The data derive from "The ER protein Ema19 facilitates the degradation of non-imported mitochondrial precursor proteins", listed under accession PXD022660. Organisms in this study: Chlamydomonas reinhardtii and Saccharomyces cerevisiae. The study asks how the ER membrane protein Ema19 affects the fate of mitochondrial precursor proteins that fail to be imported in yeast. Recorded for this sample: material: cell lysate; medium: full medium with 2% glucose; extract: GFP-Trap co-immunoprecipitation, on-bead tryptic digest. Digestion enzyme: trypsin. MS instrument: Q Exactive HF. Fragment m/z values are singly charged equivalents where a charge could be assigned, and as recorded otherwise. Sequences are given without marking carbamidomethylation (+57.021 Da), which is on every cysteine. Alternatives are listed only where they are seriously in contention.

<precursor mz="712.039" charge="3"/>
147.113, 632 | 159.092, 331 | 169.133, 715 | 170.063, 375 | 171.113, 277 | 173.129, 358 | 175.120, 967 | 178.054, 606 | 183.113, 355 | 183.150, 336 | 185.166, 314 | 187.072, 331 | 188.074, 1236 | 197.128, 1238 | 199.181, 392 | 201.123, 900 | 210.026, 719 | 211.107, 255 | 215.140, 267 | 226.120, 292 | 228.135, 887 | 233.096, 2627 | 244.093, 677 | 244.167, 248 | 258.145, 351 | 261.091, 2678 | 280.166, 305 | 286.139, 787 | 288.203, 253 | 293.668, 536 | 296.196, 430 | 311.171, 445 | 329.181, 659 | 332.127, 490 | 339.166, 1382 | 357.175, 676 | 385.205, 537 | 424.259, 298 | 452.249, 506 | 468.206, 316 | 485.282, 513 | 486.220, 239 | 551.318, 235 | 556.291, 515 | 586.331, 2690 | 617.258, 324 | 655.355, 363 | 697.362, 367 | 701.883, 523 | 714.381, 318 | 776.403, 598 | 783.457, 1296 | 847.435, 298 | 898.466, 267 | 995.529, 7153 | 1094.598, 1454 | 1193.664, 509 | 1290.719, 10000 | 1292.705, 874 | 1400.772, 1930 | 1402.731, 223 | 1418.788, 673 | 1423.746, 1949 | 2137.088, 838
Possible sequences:
* MEADGLVQPVVPDKVFSFR 99%
Mods: none
Formula: C97H152N24O28S
Monoisotopic mass: 2133.0929 Da
Cleavages seen: 13 of 18
From protein: ABC transporter ATP-binding protein ARB1 (ARB1, P40024)
Residues: 363-381
Peak identities: int PV-CO = 169.133; int GL = 171.113; y(1) = 175.120; int AD = 187.072; int PV = 197.128; int QP = 226.120; int VQ = 228.135; a(2) = 233.096; int ADG = 244.093; b(2) = 261.091; int DGL = 286.139; int PVV = 296.196; b(3) = 332.127; int ADGL = 357.175; int DGLV = 385.205; y(4) = 556.291; b(6) = 617.258; y(5) = 655.355; y(6) = 783.457; y(7) = 898.466; y(8) = 995.529; y(9) = 1094.598; y(10) = 1193.664; y(11) = 1290.719; y(12)-H2O = 1400.772; y(12) = 1418.788